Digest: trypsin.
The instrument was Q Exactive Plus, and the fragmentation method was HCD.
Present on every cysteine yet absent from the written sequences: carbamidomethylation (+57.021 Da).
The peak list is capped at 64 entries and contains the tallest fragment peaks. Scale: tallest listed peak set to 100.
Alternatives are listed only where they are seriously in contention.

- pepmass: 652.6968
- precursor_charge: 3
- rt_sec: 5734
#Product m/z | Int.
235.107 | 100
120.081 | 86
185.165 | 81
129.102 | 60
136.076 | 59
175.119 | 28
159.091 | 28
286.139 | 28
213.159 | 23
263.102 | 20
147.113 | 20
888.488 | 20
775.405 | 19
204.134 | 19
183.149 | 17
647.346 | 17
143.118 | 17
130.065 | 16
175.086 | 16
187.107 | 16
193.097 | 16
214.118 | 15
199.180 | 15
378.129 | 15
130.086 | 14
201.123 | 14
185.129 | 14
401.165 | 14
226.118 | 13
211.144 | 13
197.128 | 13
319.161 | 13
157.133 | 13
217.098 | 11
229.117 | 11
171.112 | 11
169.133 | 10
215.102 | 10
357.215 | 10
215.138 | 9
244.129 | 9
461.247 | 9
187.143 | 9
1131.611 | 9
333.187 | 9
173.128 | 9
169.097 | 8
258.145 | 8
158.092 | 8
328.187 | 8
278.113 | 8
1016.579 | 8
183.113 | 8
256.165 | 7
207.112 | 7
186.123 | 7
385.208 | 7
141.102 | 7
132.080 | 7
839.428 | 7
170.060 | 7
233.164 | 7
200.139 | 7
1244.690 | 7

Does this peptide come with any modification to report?
The answer is no.

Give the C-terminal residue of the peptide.
Arginine, symbol R.

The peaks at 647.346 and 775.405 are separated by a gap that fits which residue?
The spacing comes out at 128.059. That corresponds to glutamine (Q), residue mass 128.059.

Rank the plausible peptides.
1. VLDGLDVLDKIQSVQTGR	99%

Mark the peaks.
175.119 is y(1) +R, 333.187 is y(3) +TG, 461.247 is y(4) +Q, 647.346 is y(6) +SV, 775.405 is y(7) +Q, 888.488 is y(8) +I, 1016.579 is y(9) +K, 1131.611 is y(10) +D, 1244.690 is y(11) +L, 213.159 is b(2) +VL, 328.187 is b(3) +D, 385.208 is b(4) +G, 158.092 is y(1)-NH3, 185.165 is a(2), 357.215 is a(4), 286.139 is int. LDG, 401.165 is int. DGLD

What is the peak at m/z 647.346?
That peak, m/z 647.346, is y(6): the last 6 residues (SVQTGR), charge 1+.

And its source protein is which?
Peptidyl-prolyl cis-trans isomerase (BN381_50060, R4Z2G6, Candidatus Neomicrothrix), residues 162 to 179.

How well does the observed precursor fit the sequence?
With a calculated m/z of 652.6969, the error comes to -0.1 ppm.